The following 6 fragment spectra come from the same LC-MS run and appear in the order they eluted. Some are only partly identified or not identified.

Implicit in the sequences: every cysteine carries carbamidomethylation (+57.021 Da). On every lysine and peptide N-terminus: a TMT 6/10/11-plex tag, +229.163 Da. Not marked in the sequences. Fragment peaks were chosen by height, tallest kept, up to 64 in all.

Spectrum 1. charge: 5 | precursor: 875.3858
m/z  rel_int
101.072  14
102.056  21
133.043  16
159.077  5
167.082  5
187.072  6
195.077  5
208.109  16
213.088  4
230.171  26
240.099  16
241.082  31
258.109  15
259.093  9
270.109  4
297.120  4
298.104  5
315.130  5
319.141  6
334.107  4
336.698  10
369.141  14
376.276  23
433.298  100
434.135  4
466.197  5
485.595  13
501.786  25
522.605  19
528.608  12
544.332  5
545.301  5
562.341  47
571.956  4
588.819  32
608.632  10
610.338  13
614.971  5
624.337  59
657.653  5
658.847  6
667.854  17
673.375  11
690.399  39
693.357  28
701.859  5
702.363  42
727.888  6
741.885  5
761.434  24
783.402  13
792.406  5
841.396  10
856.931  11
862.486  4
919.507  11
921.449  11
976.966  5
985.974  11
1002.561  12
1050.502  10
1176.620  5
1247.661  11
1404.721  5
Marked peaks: y1 (376.28); y2 (433.30); y3 (562.34); y4 (690.40); y5 (761.43); y6 (862.49); y7 (919.51); b6 (1002.56); b6^2+ (501.79); b7^2+ (545.30); b8 (1176.62); b8^2+ (588.82); b9 (1247.66); b9^2+ (624.34); b10^2+ (667.85); y3-H2O (544.33); y4-NH3 (673.38); y4-H2O^2+ (336.70); b10-H2O^2+ (658.85); b11-H3PO4^2+ (702.36); b13-H2O^2+ (841.40); int SA (159.08); int EG (187.07); int EQ-H2O (240.10); int EE-H2O (241.08); int EQ (258.11); int EE (259.09); int EQG-H2O (297.12); int EQG (315.13); int GEM(+15.99) (334.11); int ACSD (434.14); Imm-Q (101.07); Imm-E (102.06); Imm-C(cam) (133.04); whole tag (230.17)
Call: KEGGGDSSASS(+79.97)PTEEEQEQGEM(+15.99)SACSDEGTAQEGK (70%) / KEGGGDSSAS(+79.97)SPTEEEQEQGEM(+15.99)SACSDEGTAQEGK (15%)
The site of the modification is ambiguous.

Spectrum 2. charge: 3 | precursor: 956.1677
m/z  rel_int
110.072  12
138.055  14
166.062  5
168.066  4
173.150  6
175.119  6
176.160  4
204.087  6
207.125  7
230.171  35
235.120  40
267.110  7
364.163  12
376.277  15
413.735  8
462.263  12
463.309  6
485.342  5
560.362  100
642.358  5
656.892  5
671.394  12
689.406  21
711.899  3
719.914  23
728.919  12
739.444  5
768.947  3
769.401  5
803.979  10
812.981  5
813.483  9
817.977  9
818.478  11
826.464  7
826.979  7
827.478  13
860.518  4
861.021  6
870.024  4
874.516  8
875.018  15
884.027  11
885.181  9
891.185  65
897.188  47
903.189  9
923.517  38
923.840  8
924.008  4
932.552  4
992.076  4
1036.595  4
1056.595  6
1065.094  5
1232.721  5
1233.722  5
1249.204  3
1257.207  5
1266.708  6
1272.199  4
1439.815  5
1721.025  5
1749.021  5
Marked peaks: y1 (376.28); y2 (463.31); y3 (560.36); y4 (689.41); y5 (826.46); y5^2+ (413.74); y6 (923.52); y6^2+ (462.26); y7 (1036.60); y9 (1232.72); b2 (485.34); y4-H2O (671.39); b5-H3PO4 (739.44); b8-H3PO4^2+ (656.89); int PHE (364.16); Imm-H (110.07); whole tag (230.17); y9 iso1 (1233.72)
Call: VRANS(+79.97)KSEGS(+79.97)PVLPHEPSK (70%) / VRANSKS(+79.97)EGS(+79.97)PVLPHEPSK (25%)
The site of the modification is ambiguous.

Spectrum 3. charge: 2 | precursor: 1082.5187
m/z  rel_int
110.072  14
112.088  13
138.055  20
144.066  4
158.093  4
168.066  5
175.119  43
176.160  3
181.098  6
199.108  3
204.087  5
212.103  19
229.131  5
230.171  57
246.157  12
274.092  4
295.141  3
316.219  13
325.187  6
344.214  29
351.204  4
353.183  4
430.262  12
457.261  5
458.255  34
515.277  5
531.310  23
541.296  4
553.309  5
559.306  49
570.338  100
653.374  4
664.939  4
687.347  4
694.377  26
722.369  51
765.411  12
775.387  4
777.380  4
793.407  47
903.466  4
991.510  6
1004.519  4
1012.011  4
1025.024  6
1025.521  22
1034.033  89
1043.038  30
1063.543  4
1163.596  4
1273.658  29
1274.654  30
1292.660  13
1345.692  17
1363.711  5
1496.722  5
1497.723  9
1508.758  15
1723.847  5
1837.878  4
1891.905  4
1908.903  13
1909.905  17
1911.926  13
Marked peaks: y1 (175.12); y2 (246.16); y5 (570.34); b1 (344.21); b2 (458.26); b3 (559.31); b4 (722.37); b5 (793.41); b7 (991.51); b9 (1163.60); y1-NH3 (158.09); y2-NH3 (229.13); y5-NH3 (553.31); y6-H3PO4 (653.37); y8-H3PO4 (903.47); y9-H3PO4 (1004.52); y12-H3PO4 (1273.66); b3-H2O (541.30); b12-H3PO4 (1496.72); a1 (316.22); a2 (430.26); a3 (531.31); a4 (694.38); a5 (765.41); int PT-H2O (181.10); int PT (199.11); int PN (212.10); int PNL (325.19); Imm-R-NH3 (112.09); whole tag (230.17); y12-H3PO4 iso1 (1274.65); b12-H3PO4 iso1 (1497.72)
Call: NNTYAPTATSYT(+79.97)PNLAR (95%)

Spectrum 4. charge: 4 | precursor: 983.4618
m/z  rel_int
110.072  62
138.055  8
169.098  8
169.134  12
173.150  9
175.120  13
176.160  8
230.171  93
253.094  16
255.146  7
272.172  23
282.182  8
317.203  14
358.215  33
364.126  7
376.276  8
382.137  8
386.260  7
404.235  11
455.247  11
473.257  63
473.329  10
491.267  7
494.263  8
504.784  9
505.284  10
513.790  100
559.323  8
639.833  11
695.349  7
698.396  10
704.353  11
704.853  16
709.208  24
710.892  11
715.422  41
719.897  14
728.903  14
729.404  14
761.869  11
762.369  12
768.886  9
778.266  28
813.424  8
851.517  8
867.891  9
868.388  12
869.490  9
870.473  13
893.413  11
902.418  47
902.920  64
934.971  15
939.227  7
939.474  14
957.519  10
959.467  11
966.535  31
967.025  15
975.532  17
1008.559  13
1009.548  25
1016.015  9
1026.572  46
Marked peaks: y1 (175.12); y2 (272.17); y6 (715.42); y6^2+ (358.22); y9 (1026.57); y9^2+ (513.79); y11^2+ (639.83); y12^2+ (704.35); y13^2+ (761.87); b1 (317.20); b2 (404.24); b9^2+ (768.89); y2-NH3 (255.15); y6-NH3 (698.40); y7-NH3 (813.42); y9-H2O (1008.56); y9-NH3 (1009.55); y9-H2O^2+ (504.78); y12-H2O^2+ (695.35); y16-H3PO4^2+ (902.42); b3-H3PO4 (473.26); b9-H3PO4^2+ (719.90); int AP (169.10); int HD (253.09); int PLA (282.18); int DEH-H2O (364.13); int DEH (382.14); int PLAPD (494.26); int PTSHWK (966.54); Imm-H (110.07); whole tag (230.17); y9-H2O^2+ iso1 (505.28); y12^2+ iso1 (704.85); y13^2+ iso1 (762.37); y16-H3PO4^2+ iso1 (902.92)
Call: SSS(+79.97)PTSHWKPLAPDPS(+79.97)DDEHDPVDSISRPR (40%) / SSSPTS(+79.97)HWKPLAPDPS(+79.97)DDEHDPVDSISRPR (30%) / SSSPT(+79.97)SHWKPLAPDPS(+79.97)DDEHDPVDSISRPR (15%)
The site of the modification is ambiguous.

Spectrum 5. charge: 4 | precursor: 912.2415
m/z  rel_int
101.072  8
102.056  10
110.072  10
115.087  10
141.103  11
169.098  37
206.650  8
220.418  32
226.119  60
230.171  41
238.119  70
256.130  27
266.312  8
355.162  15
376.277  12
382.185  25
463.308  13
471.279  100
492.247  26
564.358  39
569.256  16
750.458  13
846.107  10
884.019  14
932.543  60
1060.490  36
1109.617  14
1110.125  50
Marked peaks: y1 (376.28); y2 (463.31); y3 (564.36); y5 (750.46); y12^2+ (884.02); y13^2+ (932.54); y16^2+ (1109.62); b3 (569.26); b8 (1060.49); b3-H3PO4 (471.28); int PA-CO (141.10); int PA (169.10); int PQ (226.12); int PAS-H2O (238.12); int PAS (256.13); int PQE (355.16); int PPPAE (492.25); Imm-Q (101.07); Imm-E (102.06); whole tag (230.17)
Call: SAT(+79.97)PPPAEPASLPQEPPKAFSWASVTSK (75%) / S(+79.97)ATPPPAEPASLPQEPPKAFSWASVTSK (15%)
The site of the modification is ambiguous.

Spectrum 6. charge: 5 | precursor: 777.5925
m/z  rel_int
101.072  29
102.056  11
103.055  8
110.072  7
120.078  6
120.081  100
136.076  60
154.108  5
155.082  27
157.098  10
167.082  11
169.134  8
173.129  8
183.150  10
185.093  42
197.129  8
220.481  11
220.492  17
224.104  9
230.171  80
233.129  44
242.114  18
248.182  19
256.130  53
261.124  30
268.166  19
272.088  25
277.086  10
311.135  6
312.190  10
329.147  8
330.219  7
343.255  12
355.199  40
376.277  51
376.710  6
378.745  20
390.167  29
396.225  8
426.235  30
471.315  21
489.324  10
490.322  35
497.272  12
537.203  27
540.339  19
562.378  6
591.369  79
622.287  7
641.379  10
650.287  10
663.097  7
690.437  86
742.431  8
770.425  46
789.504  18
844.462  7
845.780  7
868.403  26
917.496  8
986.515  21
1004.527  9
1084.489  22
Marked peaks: y1 (376.28); y2 (490.32); y3 (591.37); y4 (690.44); y5 (789.50); b1 (343.26); b2 (471.32); b5 (868.40); b3-H3PO4 (540.34); b4-H3PO4 (641.38); b5-H3PO4 (770.43); b6-H3PO4 (917.50); b7-H3PO4 (1004.53); b7-H2O (1084.49); int PG (155.08); int SP-CO (157.10); int SP-H2O (167.08); int SP (185.09); int PSG-H2O (224.10); int YP-CO (233.13); int PSG (242.11); int YP (261.12); int PGL (268.17); int EM(+15.99) (277.09); int SPSG (329.15); int SPGL (355.20); int PYE (390.17); int PGLQ (396.23); int PYEM(+15.99) (537.20); int PYEM(+15.99)L (650.29); Imm-Q (101.07); Imm-E (102.06); Imm-F (120.08); Imm-Y (136.08); whole tag (230.17)
Call: LQS(+79.97)TEFSPSGSEAGSPGLQIYPYEM(+15.99)LVVTNK (75%) / LQST(+79.97)EFSPSGSEAGSPGLQIYPYEM(+15.99)LVVTNK (10%)
The site of the modification is ambiguous.

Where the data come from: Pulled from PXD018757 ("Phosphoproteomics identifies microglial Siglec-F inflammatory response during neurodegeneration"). Taxonomy: Mus musculus. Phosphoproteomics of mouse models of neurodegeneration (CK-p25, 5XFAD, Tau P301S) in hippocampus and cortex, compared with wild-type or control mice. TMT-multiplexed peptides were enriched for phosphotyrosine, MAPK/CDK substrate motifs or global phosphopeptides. The peptides result from digestion with trypsin. Dissociation method: HCD.